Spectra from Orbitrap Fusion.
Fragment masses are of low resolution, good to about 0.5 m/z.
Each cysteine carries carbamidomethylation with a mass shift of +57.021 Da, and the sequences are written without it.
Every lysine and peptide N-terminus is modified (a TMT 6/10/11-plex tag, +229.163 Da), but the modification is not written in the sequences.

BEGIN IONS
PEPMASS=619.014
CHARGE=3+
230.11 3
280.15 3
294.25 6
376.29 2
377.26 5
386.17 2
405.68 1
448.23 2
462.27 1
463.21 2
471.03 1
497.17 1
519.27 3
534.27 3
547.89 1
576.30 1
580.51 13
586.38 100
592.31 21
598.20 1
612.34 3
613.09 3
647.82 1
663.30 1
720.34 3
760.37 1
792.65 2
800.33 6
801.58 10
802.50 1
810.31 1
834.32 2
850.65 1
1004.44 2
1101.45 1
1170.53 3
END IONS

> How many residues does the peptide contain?
11 residues long.

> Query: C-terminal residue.
That is lysine (K).

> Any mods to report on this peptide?
Yes. Modification entry: phosphorylation on S3.

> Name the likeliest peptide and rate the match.
KPS[Phospho]GLNGEASK
Certainty: very high

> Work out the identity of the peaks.
376.29 = y1, 463.21 = y2, 534.27 = y3, 720.34 = y5, 294.25 = b1(2+), 1170.53 = y10-98, 377.26 = b3-98(2+), 519.27 = b6-98(2+), 612.34 = b8-98(2+), 613.09 = precursor-18(3+)

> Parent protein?
CD44 antigen (CD44, P16070), residues 695 to 705.

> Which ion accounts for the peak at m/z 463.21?
What appears at m/z 463.21 is y2, namely the last 2 residues (SK), charge 1+.

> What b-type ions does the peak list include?
b1.

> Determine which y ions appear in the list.
y1, y2, y3 and y5.